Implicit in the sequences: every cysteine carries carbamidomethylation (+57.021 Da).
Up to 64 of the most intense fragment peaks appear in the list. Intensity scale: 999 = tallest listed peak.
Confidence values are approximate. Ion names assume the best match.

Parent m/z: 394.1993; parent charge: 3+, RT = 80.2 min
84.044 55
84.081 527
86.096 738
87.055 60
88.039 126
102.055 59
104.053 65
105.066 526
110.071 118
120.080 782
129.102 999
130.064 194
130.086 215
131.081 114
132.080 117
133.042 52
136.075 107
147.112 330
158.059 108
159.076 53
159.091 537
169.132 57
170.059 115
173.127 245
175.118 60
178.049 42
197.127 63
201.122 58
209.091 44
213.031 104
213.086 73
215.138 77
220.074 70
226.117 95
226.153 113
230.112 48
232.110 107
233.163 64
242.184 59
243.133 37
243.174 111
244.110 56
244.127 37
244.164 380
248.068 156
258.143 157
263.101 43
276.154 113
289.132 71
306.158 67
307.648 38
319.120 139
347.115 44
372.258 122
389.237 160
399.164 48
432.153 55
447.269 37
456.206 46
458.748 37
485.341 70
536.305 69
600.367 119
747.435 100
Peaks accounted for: {"y1-H2O": 129.102, "Imm-F": 120.080, "Imm-L/I": 86.096, "Imm-W": 159.091, "Imm-K-NH3": 84.081, "y2": 244.164, "y1": 147.112, "y1-NH3": 130.086, "b2": 248.068, "Imm-D": 88.039, "y3": 372.258, "y5": 600.367, "y2-H2O": 226.153, "y4²⁺": 243.174, "y6": 747.435, "a2": 220.074, "y4": 485.341, "Imm-C(cam)": 133.042, "y7-NH3²⁺": 458.748}
Peptide: SCWFDIKPK
Estimated confidence: 0.99
Runners-up: -
PTMs: only the fixed ones
Monoisotopic mass: 1179.5747 Da
Precursor error: +1.2 ppm
Bond coverage: 7 of 8
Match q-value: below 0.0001
Species: Sparus aurata
Neutral mass: 1179.576 Da

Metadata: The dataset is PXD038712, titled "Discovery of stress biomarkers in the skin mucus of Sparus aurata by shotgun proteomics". This one is from Sparus aurata. Recorded for this sample: material: skin mucus; treatment: hypoxia. The enzyme used for digestion was trypsin. Instrument used: Q Exactive.